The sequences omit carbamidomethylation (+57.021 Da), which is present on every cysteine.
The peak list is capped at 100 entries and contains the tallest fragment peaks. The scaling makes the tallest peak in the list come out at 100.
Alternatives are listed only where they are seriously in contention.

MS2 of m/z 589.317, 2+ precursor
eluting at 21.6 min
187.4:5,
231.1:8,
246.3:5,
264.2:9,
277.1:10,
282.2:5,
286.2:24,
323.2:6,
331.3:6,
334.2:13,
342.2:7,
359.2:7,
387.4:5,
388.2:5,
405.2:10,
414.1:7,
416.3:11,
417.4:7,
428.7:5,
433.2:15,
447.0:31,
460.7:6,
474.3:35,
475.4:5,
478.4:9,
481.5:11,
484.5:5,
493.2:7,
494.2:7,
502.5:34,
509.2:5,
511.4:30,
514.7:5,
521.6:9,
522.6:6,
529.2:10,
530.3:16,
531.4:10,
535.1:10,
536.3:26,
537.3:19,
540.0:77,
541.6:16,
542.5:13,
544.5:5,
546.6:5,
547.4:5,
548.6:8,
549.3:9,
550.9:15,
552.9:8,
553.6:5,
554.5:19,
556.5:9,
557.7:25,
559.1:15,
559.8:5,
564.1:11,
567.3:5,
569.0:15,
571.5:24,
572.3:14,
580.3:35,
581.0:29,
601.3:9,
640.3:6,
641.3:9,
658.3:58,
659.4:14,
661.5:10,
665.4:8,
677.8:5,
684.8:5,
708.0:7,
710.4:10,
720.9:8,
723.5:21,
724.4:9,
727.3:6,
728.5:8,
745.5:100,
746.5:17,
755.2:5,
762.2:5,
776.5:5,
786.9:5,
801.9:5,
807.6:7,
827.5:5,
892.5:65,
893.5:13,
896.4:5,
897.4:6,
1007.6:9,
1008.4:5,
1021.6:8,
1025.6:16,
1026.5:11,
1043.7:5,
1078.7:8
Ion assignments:
282.2	y2 +EK[+6.0201]
416.3	y3 +K[+6.0201]
530.3	y4 +N
601.3	y5 +A
658.3	y6 +G
745.5	y7 +S
892.5	y8 +F
447.0	y8++
1021.6	y9 +E
511.4	y9++
1078.7	y10 +G
540.0	y10++
286.2	b3 +VGE
433.2	b4 +F
896.4	b9
1025.6	b10 +E
264.2	y2-H2O
641.3	y6-NH3
727.3	y7-H2O
728.5	y7-NH3
502.5	y9-H2O++
1007.6	b10-H2O
405.2	a4
549.3	a6
580.3	parent-H2O++
659.4	y6 isotope
746.5	y7 isotope
893.5	y8 isotope
1026.5	b10 isotope
Top candidate: VGEFSGANK[+6.0201]EK[+6.0201], 99%
Mods: a heavy SILAC label on K9 and a heavy SILAC label on K11
Elemental formula: C38[13C]12H80N14O18
Theoretical neutral mass: 1176.6178 Da
Share of listed intensity explained: 50%
Bonds covered: 10 of 10
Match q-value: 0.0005
Protein match: Thioredoxin (Txn, P10639)
Position in protein: 86-96
Species: Mus musculus
Neutral mass: 1176.619 Da

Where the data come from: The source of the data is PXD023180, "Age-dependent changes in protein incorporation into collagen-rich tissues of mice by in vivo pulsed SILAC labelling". The sample is from Mus musculus. Digestion was done with trypsin. The peptide ions were fragmented by CID. Fragment m/z values are accurate only to about 0.5.